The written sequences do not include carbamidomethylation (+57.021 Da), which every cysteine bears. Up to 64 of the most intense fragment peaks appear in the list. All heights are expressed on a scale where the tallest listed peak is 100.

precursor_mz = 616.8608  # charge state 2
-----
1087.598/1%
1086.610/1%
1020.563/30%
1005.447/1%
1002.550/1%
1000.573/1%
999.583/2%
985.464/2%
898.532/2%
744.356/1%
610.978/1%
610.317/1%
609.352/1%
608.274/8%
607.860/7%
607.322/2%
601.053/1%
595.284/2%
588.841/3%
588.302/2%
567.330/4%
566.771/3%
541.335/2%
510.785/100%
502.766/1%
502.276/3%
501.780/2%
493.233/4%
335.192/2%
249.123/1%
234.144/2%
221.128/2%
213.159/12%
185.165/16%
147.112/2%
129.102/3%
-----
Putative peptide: VIPFRWVTSK
Probability: 99%
Mods: none
Molecular formula: C60H93N15O13
Calculated mass: 1231.7077 Da
Explained intensity: 82%
Backbone bonds with an ion: 5 of 9
Order not fixed by the main ion series: P3-V7
Annotation: 129.102 [y1-H2O]; 147.112 [y1]; 185.165 [a2]; 213.159 [b2]; 234.144 [y2]; 335.192 [y3]; 501.780 [y8-H2O^2+]; 502.276 [y8-NH3^2+]; 510.785 [y8^2+]; 567.330 [y9^2+]; 607.860 [precursor-H2O^2+]; 898.532 [b7]; 999.583 [b8]; 1002.550 [y8-H2O]; 1020.563 [y8]; 1086.610 [b9]

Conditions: Conditions of this sample: run type: standard. Method used for fragmentation: HCD. The peptides are synthetic standards.